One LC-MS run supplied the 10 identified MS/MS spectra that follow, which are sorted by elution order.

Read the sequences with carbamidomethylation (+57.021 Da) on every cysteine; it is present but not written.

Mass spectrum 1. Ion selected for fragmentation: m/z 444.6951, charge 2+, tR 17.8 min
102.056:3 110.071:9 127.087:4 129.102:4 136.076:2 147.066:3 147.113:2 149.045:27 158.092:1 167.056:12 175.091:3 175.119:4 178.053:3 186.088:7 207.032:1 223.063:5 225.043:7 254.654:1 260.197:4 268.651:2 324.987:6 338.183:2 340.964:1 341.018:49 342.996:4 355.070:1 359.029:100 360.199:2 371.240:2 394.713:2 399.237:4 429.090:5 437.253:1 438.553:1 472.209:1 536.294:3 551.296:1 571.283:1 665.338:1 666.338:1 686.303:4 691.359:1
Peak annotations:
175.119  y1
472.209  y3
571.283  y4
686.303  y5
158.092  y1-NH3
175.091  a2
110.071  H immonium
Top candidate: AMDVCHR
Assignment confidence: fairly confident
Intensity explained: 8% | Bonds covered: 4 of 6 | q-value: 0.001

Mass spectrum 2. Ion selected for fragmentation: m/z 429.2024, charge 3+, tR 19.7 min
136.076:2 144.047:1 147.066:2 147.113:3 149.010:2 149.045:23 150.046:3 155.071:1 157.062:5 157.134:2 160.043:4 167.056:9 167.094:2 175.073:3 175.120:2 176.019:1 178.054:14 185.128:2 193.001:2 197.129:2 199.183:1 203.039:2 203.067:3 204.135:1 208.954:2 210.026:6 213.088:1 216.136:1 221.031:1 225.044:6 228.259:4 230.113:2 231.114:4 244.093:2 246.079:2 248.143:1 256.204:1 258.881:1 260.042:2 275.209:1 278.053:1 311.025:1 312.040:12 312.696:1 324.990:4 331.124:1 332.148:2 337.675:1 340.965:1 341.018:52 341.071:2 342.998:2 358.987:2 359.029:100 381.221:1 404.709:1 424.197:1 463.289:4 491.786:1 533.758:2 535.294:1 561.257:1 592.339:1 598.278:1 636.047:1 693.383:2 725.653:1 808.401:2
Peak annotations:
147.113  y1
275.209  y2
463.289  y4
592.339  y5
693.383  y6
808.401  y7
404.709  y7^2
203.067  b2
331.124  b3
533.758  y9-NH3^2
175.073  a2
Top candidate: SDQFDTETSKK
Assignment confidence: fairly confident
Intensity explained: 7% | Bonds covered: 8 of 10 | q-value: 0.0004

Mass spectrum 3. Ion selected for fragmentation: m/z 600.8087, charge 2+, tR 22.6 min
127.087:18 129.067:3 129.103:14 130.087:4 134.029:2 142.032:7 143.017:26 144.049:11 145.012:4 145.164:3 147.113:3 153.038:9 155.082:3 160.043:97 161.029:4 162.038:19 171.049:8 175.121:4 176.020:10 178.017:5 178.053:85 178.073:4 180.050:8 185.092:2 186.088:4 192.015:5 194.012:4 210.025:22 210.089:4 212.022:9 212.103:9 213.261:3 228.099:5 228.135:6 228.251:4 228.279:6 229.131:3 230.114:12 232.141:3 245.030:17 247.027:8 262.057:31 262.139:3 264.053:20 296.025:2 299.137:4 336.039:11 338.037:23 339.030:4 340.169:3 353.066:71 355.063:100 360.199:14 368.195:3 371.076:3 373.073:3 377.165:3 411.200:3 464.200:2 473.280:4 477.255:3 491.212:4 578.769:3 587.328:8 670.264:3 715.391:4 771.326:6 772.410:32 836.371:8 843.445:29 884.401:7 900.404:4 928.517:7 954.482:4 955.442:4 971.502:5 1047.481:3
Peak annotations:
175.121  y1
232.141  y2
360.199  y4
473.280  y5
587.328  y6
715.391  y7
772.410  y8
843.445  y9
971.502  y10
129.067  b2
230.114  b3
954.482  y10-NH3
212.103  b3-H2O
411.200  b5-H2O
Top candidate: GATQAGQNIGAGR
Assignment confidence: fairly confident
Intensity explained: 15% | Bonds covered: 10 of 12 | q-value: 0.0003

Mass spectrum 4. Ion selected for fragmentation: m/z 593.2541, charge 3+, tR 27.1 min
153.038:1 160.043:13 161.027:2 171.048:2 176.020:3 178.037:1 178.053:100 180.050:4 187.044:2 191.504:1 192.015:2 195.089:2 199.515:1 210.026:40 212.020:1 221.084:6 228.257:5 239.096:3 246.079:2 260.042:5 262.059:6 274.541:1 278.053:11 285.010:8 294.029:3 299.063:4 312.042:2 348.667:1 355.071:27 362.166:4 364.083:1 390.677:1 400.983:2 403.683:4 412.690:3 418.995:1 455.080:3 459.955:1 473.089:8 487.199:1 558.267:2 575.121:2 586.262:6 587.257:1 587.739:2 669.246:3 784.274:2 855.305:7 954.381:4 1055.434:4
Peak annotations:
669.246  y5
784.274  y6
855.305  y7
954.381  y8
1055.434  y9
195.089  b2
487.199  b4
586.262  b5
362.166  b6^2
412.690  b7^2
587.739  y10-H2O^2
403.683  b7-H2O^2
558.267  a5
587.257  precursor-H2O^3
Top candidate: HGYEVHTVADCCSSR
Assignment confidence: fairly confident
Intensity explained: 15% | Bonds covered: 8 of 14 | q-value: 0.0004 | Protein match: Isochorismatase domain-containing protein 1 (LOC112460699, A0A6J1QG17)

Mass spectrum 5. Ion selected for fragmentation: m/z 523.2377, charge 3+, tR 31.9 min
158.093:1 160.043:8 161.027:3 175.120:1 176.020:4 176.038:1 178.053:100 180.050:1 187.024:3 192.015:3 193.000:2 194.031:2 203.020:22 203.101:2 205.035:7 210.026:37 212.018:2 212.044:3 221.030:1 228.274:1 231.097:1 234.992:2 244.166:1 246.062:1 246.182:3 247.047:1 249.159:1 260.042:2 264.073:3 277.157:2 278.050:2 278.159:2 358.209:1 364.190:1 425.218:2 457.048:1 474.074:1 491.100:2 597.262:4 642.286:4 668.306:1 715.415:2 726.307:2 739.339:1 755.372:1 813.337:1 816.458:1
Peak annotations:
175.120  y1
425.218  y3
597.262  y5
726.307  y6
813.337  y7
642.286  b6
755.372  b7
158.093  y1-NH3
Top candidate: SGPREDLSEGDSYR
Assignment confidence: fairly confident
Intensity explained: 7% | Bonds covered: 6 of 13 | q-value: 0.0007

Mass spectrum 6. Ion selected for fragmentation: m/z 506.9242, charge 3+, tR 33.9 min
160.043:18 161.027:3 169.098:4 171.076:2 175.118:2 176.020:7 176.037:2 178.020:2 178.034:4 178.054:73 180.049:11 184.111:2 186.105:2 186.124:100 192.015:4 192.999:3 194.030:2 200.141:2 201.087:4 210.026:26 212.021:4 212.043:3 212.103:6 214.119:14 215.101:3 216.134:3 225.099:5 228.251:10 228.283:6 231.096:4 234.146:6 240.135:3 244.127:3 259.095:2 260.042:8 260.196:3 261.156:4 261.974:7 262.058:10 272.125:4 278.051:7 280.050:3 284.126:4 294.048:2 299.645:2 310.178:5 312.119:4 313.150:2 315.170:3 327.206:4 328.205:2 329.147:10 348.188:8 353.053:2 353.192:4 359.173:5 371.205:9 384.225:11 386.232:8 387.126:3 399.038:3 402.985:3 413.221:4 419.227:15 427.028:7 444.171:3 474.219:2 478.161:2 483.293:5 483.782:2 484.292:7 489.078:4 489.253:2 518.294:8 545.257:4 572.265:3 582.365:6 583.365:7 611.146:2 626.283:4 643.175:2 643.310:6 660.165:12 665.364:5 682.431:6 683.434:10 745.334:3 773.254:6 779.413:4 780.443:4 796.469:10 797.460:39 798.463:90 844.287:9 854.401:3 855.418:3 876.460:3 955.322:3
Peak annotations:
261.156  y2
348.188  y3
419.227  y4
518.294  y5
665.364  y6
779.413  y7
876.460  y8
200.141  b2
315.170  b3
572.265  b5
643.310  b6
854.401  b8
244.127  y2-NH3
626.283  b6-NH3
313.150  b6-H2O^2
Top candidate: AKDEQAPNFVASNK
Assignment confidence: fairly confident
Intensity explained: 9% | Bonds covered: 10 of 13 | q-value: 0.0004

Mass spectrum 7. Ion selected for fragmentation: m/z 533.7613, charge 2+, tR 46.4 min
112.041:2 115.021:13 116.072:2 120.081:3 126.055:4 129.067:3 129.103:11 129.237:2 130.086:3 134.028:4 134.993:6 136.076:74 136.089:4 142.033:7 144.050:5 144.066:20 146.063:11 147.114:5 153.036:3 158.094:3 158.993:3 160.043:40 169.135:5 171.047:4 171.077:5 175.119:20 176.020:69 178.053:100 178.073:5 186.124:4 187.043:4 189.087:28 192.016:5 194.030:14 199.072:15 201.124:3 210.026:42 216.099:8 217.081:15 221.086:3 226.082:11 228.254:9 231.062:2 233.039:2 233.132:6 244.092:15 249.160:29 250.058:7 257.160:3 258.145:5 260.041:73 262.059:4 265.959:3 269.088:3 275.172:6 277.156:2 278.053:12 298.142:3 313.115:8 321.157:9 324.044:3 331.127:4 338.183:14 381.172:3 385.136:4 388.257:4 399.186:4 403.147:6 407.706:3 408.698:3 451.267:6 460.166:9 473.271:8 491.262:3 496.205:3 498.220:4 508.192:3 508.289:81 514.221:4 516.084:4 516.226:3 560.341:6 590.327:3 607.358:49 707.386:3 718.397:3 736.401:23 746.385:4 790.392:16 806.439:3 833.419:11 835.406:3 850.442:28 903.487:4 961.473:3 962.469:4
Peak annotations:
175.119  y1
338.183  y2
451.267  y3
508.289  y4
607.358  y5
736.401  y6
850.442  y7
217.081  b2
331.127  b3
460.166  b4
158.094  y1-NH3
321.157  y2-NH3
491.262  y4-NH3
590.327  y5-NH3
833.419  y7-NH3
199.072  b2-H2O
313.115  b3-H2O
189.087  a2
136.076  Y immonium
Top candidate: DTNEVGLYR
Assignment confidence: confident
Intensity explained: 36% | Bonds covered: 7 of 8 | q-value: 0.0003

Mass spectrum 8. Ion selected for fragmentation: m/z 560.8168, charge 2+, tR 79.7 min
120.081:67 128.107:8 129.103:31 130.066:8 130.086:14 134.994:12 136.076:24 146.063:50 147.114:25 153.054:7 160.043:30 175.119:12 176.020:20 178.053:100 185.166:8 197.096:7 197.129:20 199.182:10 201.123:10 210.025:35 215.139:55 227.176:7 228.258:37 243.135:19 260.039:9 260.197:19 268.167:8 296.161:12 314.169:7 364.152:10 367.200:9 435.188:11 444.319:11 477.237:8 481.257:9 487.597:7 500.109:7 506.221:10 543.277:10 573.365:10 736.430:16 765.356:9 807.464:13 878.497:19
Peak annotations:
147.114  y1
260.197  y2
444.319  y4
573.365  y5
736.430  y6
807.464  y7
878.497  y8
243.135  b2
314.169  b3
129.103  y1-H2O
130.086  y1-NH3
296.161  b3-H2O
367.200  b4-H2O
215.139  a2
364.152  internal AYE
435.188  internal AAYE
477.237  internal YEAI
136.076  Y immonium
Top candidate: ELAAYEAIIK
Assignment confidence: confident
Intensity explained: 38% | Bonds covered: 7 of 9 | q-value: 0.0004

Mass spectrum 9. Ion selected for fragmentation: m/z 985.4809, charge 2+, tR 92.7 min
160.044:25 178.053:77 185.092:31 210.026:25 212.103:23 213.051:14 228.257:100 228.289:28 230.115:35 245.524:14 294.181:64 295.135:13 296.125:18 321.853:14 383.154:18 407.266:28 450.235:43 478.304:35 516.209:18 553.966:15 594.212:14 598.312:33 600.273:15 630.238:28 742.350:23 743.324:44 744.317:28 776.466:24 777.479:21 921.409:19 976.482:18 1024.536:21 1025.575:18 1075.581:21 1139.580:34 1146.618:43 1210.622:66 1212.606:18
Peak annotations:
294.181  y2
407.266  y3
478.304  y4
776.466  y7
1139.580  y10
1210.622  y11
230.115  b2
1075.581  y10-CH4SO
1146.618  y11-CH4SO
212.103  b2-H2O
630.238  b6-NH3
742.350  b7-H2O
743.324  b7-NH3
976.482  precursor-H2O^2
Top candidate: QTTSDNIADTM[Oxidation]GLQAIFK
Assignment confidence: fairly confident
Intensity explained: 43% | Bonds covered: 7 of 17 | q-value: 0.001

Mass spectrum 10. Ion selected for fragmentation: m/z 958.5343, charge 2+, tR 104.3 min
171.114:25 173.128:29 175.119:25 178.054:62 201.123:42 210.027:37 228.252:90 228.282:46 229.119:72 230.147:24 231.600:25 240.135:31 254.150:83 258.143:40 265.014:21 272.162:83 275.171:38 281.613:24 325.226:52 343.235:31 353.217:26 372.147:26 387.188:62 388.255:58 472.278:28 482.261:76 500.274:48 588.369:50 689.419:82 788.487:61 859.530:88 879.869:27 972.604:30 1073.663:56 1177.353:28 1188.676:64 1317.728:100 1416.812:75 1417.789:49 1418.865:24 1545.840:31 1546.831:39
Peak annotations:
275.171  y2
388.255  y3
588.369  y5
689.419  y6
788.487  y7
859.530  y8
972.604  y9
1073.663  y10
1188.676  y11
1317.728  y12
1416.812  y13
1545.840  y14
171.114  b2
272.162  b3
500.274  b5
258.143  y2-NH3
254.150  b3-H2O
353.217  b4-H2O
482.261  b5-H2O
472.278  a5
173.128  internal TV-CO
201.123  internal TV
229.119  internal VE
387.188  internal GTVE
1546.831  y14 13C
Top candidate: LGTVEVEDTIAVTSILQK
Assignment confidence: confident
Intensity explained: 69% | Bonds covered: 14 of 17 | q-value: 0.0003

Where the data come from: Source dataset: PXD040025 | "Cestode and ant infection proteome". Sampled organism(s): Temnothorax nylanderi. Proteins were subjected to digestion with trypsin. MS2 spectra: HCD, acquired on Q Exactive HF.